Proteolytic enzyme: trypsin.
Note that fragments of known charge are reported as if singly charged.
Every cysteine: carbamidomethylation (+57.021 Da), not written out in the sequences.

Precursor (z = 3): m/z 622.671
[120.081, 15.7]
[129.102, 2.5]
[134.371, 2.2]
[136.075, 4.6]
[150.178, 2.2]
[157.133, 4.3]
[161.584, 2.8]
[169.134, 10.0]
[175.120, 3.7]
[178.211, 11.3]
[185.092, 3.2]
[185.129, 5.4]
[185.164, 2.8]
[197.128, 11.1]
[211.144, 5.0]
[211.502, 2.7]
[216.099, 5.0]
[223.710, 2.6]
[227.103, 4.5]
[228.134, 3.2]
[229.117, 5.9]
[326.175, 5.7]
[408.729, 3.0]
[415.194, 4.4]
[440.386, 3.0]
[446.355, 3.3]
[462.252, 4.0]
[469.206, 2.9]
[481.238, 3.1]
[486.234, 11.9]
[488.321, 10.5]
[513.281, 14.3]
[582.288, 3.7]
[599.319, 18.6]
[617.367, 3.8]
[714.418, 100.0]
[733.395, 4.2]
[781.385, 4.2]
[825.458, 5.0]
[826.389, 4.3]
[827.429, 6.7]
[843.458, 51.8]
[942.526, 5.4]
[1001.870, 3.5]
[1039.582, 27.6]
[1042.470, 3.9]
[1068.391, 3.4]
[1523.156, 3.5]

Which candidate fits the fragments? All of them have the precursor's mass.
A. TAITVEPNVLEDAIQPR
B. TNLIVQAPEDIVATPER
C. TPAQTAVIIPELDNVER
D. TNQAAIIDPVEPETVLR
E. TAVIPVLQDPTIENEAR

D, which is TNQAAIIDPVEPETVLR. Series b and y, matched ions: 1 for A, 3 for B, 3 for C, 12 for D and 1 for E.

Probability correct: 99%
Annotated peaks:
175.120: y1
488.321: y4
617.367: y5
714.418: y6
843.458: y7
942.526: y8
1039.582: y9
216.099: b2
415.194: b4
486.234: b5
599.319: b6
827.429: b8
825.458: y7-H2O
469.206: b5-NH3
582.288: b6-NH3
157.133: internal AI-CO
169.134: internal PV-CO
185.129: internal AI
197.128: internal PV
227.103: internal EP
229.117: internal ID
326.175: internal IDP